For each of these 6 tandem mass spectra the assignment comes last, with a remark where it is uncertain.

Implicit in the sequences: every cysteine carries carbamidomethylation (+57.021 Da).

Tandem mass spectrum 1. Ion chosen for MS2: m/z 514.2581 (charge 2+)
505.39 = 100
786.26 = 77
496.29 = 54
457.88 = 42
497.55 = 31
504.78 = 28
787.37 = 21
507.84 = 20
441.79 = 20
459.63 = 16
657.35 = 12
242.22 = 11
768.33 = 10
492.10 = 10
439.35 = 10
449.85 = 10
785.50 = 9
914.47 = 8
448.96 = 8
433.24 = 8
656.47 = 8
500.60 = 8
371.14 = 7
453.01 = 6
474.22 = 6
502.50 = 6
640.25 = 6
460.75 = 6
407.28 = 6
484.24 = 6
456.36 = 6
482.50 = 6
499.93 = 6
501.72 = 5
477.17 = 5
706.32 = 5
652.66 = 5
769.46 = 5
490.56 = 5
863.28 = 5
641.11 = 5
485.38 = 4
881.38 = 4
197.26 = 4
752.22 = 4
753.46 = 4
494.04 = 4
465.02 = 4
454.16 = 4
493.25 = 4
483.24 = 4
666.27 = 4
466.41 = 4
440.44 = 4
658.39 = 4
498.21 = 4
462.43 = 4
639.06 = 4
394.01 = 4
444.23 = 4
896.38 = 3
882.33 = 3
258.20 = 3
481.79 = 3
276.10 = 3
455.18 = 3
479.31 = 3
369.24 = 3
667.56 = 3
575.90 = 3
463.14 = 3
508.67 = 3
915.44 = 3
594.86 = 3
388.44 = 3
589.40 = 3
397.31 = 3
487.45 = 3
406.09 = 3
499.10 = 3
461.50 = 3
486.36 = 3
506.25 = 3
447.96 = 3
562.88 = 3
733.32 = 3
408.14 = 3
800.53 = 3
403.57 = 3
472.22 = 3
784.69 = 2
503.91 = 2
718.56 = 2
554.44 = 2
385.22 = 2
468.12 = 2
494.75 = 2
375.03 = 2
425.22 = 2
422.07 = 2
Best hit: LKEES(ph)LTK
Estimated confidence: probable, 85%
Close rivals: LKEESLT(ph)K - unlikely, 10%
Calculated monoisotopic mass: 1026.4998 Da | Matched intensity: 38%
Peak labels (best match):
b2	242.22
y7-H2O^2	448.96
y7^2	457.88
b4-NH3	483.24
p-H2O^2	505.39
y5	657.35
y5+i	658.39
y6-H2O	768.33
y6-H2O+i	769.46
y6	786.26
y6+i	787.37
b7	881.38
y7	914.47
y7+i	915.44

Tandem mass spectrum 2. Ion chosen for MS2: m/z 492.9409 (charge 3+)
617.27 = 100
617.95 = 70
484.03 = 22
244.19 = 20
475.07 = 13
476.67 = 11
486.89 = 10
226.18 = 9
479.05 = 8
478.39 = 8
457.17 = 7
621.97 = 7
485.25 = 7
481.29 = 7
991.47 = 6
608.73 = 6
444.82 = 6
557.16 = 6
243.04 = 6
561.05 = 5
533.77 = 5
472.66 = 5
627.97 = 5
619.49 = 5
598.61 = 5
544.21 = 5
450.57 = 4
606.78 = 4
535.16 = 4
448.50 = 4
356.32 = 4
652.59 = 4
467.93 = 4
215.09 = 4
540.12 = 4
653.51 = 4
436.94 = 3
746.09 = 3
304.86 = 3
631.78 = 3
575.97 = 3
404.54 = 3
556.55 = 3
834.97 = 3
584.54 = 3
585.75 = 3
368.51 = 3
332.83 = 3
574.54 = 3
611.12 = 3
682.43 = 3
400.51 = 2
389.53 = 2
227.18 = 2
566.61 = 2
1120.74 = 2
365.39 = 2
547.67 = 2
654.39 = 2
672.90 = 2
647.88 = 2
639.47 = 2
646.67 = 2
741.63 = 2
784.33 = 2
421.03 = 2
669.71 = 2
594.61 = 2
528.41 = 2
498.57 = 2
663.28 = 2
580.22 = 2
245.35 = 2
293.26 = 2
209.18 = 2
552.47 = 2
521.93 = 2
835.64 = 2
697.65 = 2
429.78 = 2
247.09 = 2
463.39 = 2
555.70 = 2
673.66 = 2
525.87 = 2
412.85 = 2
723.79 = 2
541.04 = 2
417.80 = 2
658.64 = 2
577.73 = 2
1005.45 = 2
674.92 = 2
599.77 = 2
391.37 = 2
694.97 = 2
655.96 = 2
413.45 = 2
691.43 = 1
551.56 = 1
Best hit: KEVELIIQVT(ph)PK
Estimated confidence: possible, 40%
Peak labels:
y2-H2O	226.18
y2	244.19
p-H2O^3	486.89
b10^2	617.27
y8	991.47
y9	1120.74

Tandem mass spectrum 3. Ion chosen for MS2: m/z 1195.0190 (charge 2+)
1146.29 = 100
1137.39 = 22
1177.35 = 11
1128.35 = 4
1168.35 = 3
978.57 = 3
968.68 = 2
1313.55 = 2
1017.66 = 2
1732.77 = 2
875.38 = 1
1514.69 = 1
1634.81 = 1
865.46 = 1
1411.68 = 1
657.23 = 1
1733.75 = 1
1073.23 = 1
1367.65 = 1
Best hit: not identified

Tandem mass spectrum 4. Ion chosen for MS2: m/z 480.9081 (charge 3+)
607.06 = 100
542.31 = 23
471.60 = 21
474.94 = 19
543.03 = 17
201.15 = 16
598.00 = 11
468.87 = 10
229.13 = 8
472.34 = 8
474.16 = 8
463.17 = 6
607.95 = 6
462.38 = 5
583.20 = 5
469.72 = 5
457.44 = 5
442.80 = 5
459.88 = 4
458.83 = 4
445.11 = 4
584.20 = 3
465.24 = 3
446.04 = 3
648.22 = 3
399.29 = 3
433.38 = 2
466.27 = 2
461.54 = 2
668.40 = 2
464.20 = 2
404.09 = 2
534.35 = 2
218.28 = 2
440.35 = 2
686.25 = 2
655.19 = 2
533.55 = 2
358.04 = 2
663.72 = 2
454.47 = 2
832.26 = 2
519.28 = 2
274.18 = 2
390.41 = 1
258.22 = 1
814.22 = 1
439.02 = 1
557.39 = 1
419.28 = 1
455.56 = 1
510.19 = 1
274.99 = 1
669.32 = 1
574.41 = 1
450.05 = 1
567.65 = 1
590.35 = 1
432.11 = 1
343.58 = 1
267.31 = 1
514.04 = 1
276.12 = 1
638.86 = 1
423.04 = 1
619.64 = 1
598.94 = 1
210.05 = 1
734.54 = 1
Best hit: NLKPSSETKT(ph)QK
Estimated confidence: possible, 55%
Close rivals: NLKPSSET(ph)KTQK - unlikely, 20%; NLKPSS(ph)ETKTQK - unlikely, 10%; NLKPS(ph)SETKTQK - unlikely, 10%
Peak labels (best match):
p-H2O^3	474.94
y9^2	543.03
y10^2	607.06
y5-NH3	668.40

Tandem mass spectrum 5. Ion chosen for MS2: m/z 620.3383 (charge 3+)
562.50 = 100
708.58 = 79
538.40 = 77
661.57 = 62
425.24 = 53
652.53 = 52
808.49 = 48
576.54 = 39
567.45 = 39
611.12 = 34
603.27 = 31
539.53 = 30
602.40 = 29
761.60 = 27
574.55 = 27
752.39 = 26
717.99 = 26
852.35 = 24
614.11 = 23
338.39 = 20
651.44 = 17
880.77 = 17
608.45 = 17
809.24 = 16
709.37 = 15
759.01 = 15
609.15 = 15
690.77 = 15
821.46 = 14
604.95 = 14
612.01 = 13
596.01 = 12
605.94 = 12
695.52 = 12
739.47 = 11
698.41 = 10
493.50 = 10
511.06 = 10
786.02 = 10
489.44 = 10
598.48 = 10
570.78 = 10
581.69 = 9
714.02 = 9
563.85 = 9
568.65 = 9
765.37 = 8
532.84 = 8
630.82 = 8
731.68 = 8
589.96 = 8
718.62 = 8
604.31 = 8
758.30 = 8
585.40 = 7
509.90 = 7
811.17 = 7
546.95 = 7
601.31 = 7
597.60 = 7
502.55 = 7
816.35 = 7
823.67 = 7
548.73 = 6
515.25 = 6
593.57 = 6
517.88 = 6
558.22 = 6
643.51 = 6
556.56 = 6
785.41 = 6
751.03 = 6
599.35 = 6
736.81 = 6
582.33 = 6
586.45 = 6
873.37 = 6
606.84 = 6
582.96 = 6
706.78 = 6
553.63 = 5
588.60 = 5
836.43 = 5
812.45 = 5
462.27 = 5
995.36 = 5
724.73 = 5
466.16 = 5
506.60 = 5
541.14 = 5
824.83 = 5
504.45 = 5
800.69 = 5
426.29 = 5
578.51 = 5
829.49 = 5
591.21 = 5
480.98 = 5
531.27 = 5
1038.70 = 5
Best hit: VGSPERPLSDLGLISYR
Estimated confidence: probable, 90%
Calculated monoisotopic mass: 1857.9949 Da | Matched intensity: 47%
Peak labels:
y2	338.39
y3	425.24
y3+i	426.29
y4	538.40
y4+i	539.53
b11-H2O^2	567.45
b11^2	576.54
b12-H2O^2	596.01
b12^2	604.95
b6-H2O or y11-H2O^2	608.45
y5	651.44
b13-H2O^2	652.53
b13^2	661.57
y12^2 or a7	695.52
y6	708.58
b14^2	717.99
b15^2	761.60
y14^2	808.49
y7	821.46
b8	836.43
y15^2	852.35
y16^2	880.77
b10	1038.70

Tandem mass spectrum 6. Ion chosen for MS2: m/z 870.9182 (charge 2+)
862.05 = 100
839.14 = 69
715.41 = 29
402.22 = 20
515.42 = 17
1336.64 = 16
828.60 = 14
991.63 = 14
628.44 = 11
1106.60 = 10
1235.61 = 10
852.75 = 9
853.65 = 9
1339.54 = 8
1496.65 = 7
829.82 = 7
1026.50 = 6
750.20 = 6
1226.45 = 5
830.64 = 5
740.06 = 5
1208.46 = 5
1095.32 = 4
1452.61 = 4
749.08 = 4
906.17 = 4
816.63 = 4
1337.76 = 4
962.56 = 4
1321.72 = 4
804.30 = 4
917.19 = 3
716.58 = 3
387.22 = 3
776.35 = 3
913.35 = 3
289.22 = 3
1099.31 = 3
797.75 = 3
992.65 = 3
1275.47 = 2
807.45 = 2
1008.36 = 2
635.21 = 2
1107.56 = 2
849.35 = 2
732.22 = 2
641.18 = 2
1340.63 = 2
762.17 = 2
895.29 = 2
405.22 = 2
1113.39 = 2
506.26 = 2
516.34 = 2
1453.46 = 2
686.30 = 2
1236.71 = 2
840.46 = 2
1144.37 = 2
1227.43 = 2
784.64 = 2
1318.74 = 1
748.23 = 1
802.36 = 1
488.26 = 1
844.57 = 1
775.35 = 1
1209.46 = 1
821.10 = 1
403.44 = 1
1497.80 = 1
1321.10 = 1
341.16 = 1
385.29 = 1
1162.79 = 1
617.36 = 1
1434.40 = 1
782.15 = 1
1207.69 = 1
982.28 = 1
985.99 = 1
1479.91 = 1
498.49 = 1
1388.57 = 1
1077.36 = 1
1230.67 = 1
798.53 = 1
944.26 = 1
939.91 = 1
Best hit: unidentified

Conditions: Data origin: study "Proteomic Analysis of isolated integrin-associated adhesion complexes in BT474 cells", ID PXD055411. The sample was taken from Homo sapiens. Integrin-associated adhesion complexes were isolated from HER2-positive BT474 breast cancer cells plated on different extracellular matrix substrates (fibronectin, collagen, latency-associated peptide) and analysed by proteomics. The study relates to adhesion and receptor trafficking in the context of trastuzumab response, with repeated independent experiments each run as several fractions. Instrument used: LTQ FT. The fragment scans are low resolution (about ±0.5 m/z).